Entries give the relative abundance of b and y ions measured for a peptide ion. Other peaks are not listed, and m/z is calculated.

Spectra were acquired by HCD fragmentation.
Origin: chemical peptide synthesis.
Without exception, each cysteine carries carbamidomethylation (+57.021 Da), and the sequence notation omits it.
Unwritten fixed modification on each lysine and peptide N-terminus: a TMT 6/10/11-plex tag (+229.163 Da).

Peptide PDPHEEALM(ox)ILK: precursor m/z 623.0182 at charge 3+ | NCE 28
m/z 338.684: 90 [b4^2+]; m/z 376.276: 300 [y1]; m/z 403.206: 120 [b5^2+]
m/z 431.785: 10 [y5^2+]; m/z 442.250: 1000 [b2]; m/z 467.727: 320 [b6^2+]
m/z 489.360: 470 [y2]; m/z 503.246: 530 [b7^2+]; m/z 539.303: 60 [b3]
m/z 559.788: 160 [b8^2+]; m/z 602.444: 300 [y3]; m/z 633.305: 250 [b9^2+]
m/z 664.876: 20 [y9^2+]; m/z 676.362: 90 [b4]; m/z 689.847: 20 [b10^2+]
m/z 713.402: 130 [y10^2+]; m/z 749.479: 150 [y4]; m/z 805.404: 40 [b5]
m/z 862.563: 60 [y5]; m/z 933.600: 40 [y6]; m/z 934.447: 50 [b6]
m/z 1005.484: 60 [b7]; m/z 1062.643: 30 [y7]; m/z 1118.568: 40 [b8]
m/z 1191.686: 20 [y8]

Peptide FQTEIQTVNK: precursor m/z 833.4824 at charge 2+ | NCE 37
m/z 376.276: 410 [y1]; m/z 377.239: 460 [b1]; m/z 490.319: 560 [y2]
m/z 505.297: 510 [b2]; m/z 589.387: 240 [y3]; m/z 606.345: 280 [b3]
m/z 690.435: 330 [y4]; m/z 735.387: 1000 [b4]; m/z 818.493: 270 [y5]
m/z 848.472: 420 [b5]; m/z 931.577: 200 [y6]; m/z 976.530: 440 [b6]
m/z 1077.578: 230 [b7]; m/z 1161.668: 130 [y8]; m/z 1176.646: 80 [b8]
m/z 1289.726: 80 [y9]; m/z 1290.689: 120 [b9]

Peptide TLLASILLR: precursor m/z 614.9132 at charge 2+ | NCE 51
m/z 175.119: 1000 [y1]; m/z 288.203: 110 [y2]; m/z 331.218: 560 [b1]
m/z 401.287: 80 [y3]; m/z 444.302: 700 [b2]; m/z 514.371: 40 [y4]
m/z 557.386: 710 [b3]; m/z 601.403: 50 [y5]; m/z 628.423: 700 [b4]
m/z 672.440: 60 [y6]; m/z 715.455: 480 [b5]; m/z 785.524: 50 [y7]
m/z 828.539: 20 [b6]; m/z 898.608: 30 [y8]

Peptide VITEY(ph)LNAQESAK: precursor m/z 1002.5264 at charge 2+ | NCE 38
m/z 329.239: 1000 [b1]; m/z 376.276: 610 [y1]; m/z 442.323: 580 [b2]
m/z 447.313: 210 [y2]; m/z 534.345: 410 [y3]; m/z 543.370: 220 [b3]
m/z 663.387: 200 [y4]; m/z 672.413: 340 [b4]; m/z 791.446: 200 [y5]
m/z 862.483: 230 [y6]; m/z 915.443: 180 [b5]; m/z 976.526: 240 [y7]
m/z 1028.527: 110 [b6]; m/z 1089.610: 110 [y8]; m/z 1142.570: 140 [b7]
m/z 1213.607: 80 [b8]; m/z 1332.640: 70 [y9]; m/z 1341.665: 60 [b9]
m/z 1470.708: 40 [b10]; m/z 1557.740: 40 [b11]; m/z 1562.730: 80 [y11]
m/z 1675.814: 40 [y12]

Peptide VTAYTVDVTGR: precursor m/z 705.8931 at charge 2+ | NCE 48
m/z 175.119: 1000 [y1]; m/z 232.140: 340 [y2]; m/z 329.239: 780 [b1]
m/z 333.188: 240 [y3]; m/z 430.286: 510 [b2]; m/z 432.257: 980 [y4]
m/z 491.254: 20 [y9^2+]; m/z 501.323: 610 [b3]; m/z 547.283: 70 [y5]
m/z 646.352: 50 [y6]; m/z 664.387: 320 [b4]; m/z 765.434: 160 [b5]
m/z 864.503: 20 [b6]; m/z 910.463: 20 [y8]; m/z 979.530: 100 [b7]
m/z 981.500: 30 [y9]; m/z 1082.548: 30 [y10]

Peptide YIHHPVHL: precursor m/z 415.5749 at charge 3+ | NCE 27
m/z 132.102: 170 [y1]; m/z 233.145: 30 [y4^2+]; m/z 269.161: 520 [y2]
m/z 301.674: 430 [y5^2+]; m/z 322.192: 70 [b3^2+]; m/z 368.229: 60 [y3]
m/z 370.204: 20 [y6^2+]; m/z 390.721: 450 [b4^2+]; m/z 393.234: 210 [b1]
m/z 439.248: 130 [b5^2+]; m/z 465.282: 510 [y4]; m/z 488.782: 460 [b6^2+]
m/z 506.318: 560 [b2]; m/z 557.311: 240 [b7^2+]; m/z 602.341: 60 [y5]
m/z 643.377: 1000 [b3]; m/z 780.435: 150 [b4]; m/z 976.557: 20 [b6]